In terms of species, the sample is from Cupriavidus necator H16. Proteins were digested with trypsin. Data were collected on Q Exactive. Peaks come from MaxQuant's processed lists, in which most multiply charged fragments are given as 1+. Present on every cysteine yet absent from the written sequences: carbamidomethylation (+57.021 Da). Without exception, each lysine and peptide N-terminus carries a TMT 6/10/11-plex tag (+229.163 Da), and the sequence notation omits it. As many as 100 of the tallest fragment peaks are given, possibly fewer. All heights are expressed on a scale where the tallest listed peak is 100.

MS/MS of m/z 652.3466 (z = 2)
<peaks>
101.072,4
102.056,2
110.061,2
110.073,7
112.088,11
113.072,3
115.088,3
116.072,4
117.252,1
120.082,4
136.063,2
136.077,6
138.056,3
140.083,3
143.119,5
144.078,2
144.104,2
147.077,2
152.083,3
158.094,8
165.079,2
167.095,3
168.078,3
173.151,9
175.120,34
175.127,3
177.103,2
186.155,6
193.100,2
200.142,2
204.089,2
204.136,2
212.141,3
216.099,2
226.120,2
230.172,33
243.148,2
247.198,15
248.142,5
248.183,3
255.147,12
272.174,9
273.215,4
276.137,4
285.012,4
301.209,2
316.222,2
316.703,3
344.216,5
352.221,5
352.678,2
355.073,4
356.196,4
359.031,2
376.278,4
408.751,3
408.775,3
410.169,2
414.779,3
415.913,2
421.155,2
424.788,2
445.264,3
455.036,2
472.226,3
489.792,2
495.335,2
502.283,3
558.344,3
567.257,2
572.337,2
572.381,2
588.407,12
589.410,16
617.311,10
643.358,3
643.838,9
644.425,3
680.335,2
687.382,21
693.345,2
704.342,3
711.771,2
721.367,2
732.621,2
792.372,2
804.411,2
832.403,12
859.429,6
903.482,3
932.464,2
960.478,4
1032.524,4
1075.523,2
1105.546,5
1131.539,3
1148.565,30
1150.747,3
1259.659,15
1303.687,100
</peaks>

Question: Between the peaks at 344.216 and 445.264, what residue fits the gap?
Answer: A gap of 101.048 fits threonine (T), residue mass 101.048.

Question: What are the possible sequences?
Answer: NTGDSQVTPR, probability 0.99

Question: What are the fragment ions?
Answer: y_1 (175.120) | y_2 (272.174) | y_6 (687.382) | y_8 (859.429) | y_9 (960.478) | b_1 (344.216) | b_2 (445.264) | b_3 (502.283) | b_4 (617.311) | b_5 (704.342) | b_6 (832.403) | b_8 (1032.524) | y_1-NH3 (158.094) | y_2-NH3 (255.147) | y_3-NH3 (356.196) | y_9-NH3++ (472.226) | a_1 (316.222) | a_6 (804.411) | prec-NH3++ (643.838) | prec (1303.687) | imm(Q) (101.072) | imm(R-NH3) (112.088) | intact tag (230.172)

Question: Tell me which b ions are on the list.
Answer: b1, b2, b3, b4, b5, b6 and b8.

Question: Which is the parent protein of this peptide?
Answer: Na+/phosphate symporter (nptA1, Q0KEM4), residues 309 to 318.

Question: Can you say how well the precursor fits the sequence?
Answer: Taking 652.3438 as the calculated m/z, the error equals +4.3 ppm.